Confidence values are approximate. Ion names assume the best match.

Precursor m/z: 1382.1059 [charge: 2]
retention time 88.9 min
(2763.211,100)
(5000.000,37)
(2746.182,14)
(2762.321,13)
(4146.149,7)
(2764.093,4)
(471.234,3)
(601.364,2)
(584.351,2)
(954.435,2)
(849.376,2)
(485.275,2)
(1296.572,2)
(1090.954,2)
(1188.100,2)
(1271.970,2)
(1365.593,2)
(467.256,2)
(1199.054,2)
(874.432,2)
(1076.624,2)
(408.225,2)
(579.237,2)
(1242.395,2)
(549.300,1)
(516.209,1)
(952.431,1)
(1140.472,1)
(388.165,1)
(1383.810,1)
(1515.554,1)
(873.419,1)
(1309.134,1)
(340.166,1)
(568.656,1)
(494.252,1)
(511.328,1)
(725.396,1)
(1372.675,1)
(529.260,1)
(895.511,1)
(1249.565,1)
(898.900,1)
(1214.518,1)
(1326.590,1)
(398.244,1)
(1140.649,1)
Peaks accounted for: 952.431 [y8], 1296.572 [y22++], 398.244 [b4], 485.275 [b5], 584.351 [b6], 467.256 [b5-H2O], 873.419 [b8-H2O], 874.432 [b8-NH3], 2763.211 [precursor]
Shortlist: {"NGLLSVC[+57.0215]FNQDANC[+57.0215]FAC[+57.0215]GLENGFR": 0.60}
Neutral mass: 2762.197 Da

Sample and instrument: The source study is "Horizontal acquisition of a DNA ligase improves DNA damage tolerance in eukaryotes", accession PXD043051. Sampled organism(s): Adineta vaga. Sample conditions: material: whole animal soluble protein extract. Protease for the digest: trypsin. The mass spectrometer used for acquisition was timsTOF Pro.